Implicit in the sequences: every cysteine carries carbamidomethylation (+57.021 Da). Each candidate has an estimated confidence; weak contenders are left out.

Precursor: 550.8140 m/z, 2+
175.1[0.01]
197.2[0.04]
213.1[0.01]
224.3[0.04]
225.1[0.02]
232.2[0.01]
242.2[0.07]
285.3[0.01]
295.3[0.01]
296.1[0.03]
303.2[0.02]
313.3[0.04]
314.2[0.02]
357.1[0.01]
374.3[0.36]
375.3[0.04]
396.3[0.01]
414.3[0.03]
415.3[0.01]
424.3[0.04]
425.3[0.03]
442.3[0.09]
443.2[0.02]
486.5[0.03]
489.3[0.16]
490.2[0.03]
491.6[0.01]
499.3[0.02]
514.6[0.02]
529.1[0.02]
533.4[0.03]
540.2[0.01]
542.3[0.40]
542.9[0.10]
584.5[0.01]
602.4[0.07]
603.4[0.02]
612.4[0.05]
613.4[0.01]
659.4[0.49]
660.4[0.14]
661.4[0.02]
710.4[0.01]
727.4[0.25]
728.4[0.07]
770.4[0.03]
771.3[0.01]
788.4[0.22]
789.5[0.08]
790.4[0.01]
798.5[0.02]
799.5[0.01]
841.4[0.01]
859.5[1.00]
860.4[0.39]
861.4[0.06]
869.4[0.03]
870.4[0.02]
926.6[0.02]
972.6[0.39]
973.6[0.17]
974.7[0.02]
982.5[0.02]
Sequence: KIAEGLDAAGR
Reliability: secure, 99%
PTMs: none | Formula: C46H81N15O16 | Backbone bonds with an ion: 9 of 10 | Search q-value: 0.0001 | Measured neutral mass: 1099.613 Da
Assignments:
224.3: b2-18
232.2: y2
242.2: b2
296.1: b3-17
303.2: y3
313.3: b3
374.3: y4
375.3: y4 M+1
414.3: a4
424.3: b4-18
442.3: b4
443.2: b4 M+1
489.3: y5
490.2: y5 M+1
499.3: b5
542.3: precursor-18^2+
602.4: y6
603.4: y6 M+1
612.4: b6
613.4: b6 M+1
659.4: y7
660.4: y7 M+1
727.4: b7
728.4: b7 M+1
788.4: y8
789.5: y8 M+1
798.5: b8
799.5: b8 M+1
859.5: y9
860.4: y9 M+1
869.4: b9
870.4: b9 M+1
972.6: y10
973.6: y10 M+1

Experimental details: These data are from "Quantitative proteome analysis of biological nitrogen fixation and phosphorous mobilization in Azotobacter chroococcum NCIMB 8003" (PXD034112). Sample details: organism: Azotobacter chroococcum; strain: NCIMB 8003; material: cells. Digest: trypsin. Instrument: Orbitrap Fusion, CID. The fragment scans are low resolution (about ±0.5 m/z).